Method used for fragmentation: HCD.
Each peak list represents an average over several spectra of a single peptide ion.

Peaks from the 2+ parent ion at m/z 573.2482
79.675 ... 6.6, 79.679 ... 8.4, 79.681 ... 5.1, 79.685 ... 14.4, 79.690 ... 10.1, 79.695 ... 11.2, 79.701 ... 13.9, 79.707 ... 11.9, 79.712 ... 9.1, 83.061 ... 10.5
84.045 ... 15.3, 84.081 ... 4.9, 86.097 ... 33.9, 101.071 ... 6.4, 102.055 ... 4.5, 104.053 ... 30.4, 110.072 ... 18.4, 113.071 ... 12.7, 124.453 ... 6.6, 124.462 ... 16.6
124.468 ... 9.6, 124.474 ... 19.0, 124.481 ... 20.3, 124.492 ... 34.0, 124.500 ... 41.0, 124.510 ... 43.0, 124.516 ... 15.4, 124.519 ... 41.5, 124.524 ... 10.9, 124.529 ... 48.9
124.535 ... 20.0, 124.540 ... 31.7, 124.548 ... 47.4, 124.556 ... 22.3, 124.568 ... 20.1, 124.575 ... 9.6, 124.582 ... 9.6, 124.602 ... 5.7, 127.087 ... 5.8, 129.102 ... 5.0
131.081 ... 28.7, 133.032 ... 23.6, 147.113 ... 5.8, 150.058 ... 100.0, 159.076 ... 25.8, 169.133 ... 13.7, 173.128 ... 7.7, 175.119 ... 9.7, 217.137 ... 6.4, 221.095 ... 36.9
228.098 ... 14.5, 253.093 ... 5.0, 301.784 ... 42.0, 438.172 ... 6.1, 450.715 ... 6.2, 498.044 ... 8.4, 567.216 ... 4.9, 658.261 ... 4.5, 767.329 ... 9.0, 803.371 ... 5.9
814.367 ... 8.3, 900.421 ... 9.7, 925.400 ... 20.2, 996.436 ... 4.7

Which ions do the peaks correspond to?
y1+ = 150.058 | y2+ = 221.095 | y6+ = 658.261 | b2+ = 159.076 | b9+ = 925.400 | b10+ = 996.436 | b3-H2O+ = 228.098 | a2+ = 131.081 | internal-HDGQ = 438.172 | imm. E-H2O = 84.045 | imm. L/I = 86.097 | imm. Q = 101.071 | imm. E = 102.055 | imm. M = 104.053 | imm. H = 110.072

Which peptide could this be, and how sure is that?
ASSIEHDGQAM
Confidence: high, 99%

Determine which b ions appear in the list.
b2, b9 and b10.

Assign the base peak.
The ion y1+ gives the peak at m/z 150.058; it corresponds to the last residue (M), charge 1+.